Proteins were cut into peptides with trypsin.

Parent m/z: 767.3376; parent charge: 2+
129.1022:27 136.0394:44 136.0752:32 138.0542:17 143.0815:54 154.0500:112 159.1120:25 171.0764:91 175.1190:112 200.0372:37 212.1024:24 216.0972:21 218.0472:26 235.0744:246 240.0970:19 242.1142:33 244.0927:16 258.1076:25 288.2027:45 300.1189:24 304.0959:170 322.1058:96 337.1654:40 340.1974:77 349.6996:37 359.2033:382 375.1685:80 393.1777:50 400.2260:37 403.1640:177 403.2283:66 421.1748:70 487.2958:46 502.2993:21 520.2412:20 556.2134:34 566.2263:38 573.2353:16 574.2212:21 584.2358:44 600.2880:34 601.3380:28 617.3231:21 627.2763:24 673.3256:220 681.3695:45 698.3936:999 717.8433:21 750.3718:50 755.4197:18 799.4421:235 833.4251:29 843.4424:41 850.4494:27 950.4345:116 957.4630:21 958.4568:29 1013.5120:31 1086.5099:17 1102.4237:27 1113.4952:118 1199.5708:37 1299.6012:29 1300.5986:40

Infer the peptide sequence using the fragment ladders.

Precursor neutral mass is 1532.661 Da (m/z 767.3376, charge state 2+).

Here is the y series, read from the C-terminus and starting from water plus a proton (19.018):
y1 175.1190: +156.1012 = R
y3 359.2033: +184.0843 = a gap that fits P + S (order open)
y4 487.2958: +128.0925 = K
y5 601.3380: +114.0422 = N
y6 698.3936: +97.0556 = P
y7 799.4421: +101.0485 = T
y8 950.4345: +150.9924 = C(+47.98)
y9 1113.4952: +163.0607 = Y
y11 1299.6012: +186.1060 = a gap that fits S + V (order open)
Mass difference, last y ion to MH+: 234.07 = a gap that fits M(+15.99) + S (order open)

Series: b; read from: N-terminus; start: a proton (1.007):
b2 235.0744: +234.0671 = a gap that fits M(+15.99) + S (order open)
b3 322.1058: +87.0314 = S
b4 421.1748: +99.0690 = V
b5 584.2358: +163.0610 = Y

Sequence with mass gaps: <gap 234.0671>SVYC[Trioxidation]TPNK<gap 184.0843>R.

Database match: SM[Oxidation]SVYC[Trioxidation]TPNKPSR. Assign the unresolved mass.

The gap of 234.0671 is SM[Oxidation], calculated 234.067.
The gap of 184.0843 is PS, calculated 184.085.
Peptide mass: 1532.660 Da (calculated).

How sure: fairly confident, 90%
Marked peaks:
136.0752  Y immonium
171.0764  b(2)-CH4SO
175.1190  y(1)
212.1024  int. PN
235.0744  b(2)
258.1076  b(3)-CH4SO
304.0959  b(3)-H2O
322.1058  b(3)
340.1974  int. PNK
349.6996  y(6)++
359.2033  y(3)
393.1777  a(4)
400.2260  y(7)++
403.1640  b(4)-H2O
421.1748  b(4)
487.2958  y(4)
520.2412  b(5)-CH4SO
566.2263  b(5)-H2O
584.2358  b(5)
601.3380  y(5)
681.3695  y(6)-NH3
698.3936  y(6)
799.4421  y(7)
950.4345  y(8)
1113.4952  y(9)
1299.6012  y(11)
1300.5986  y(11) isotope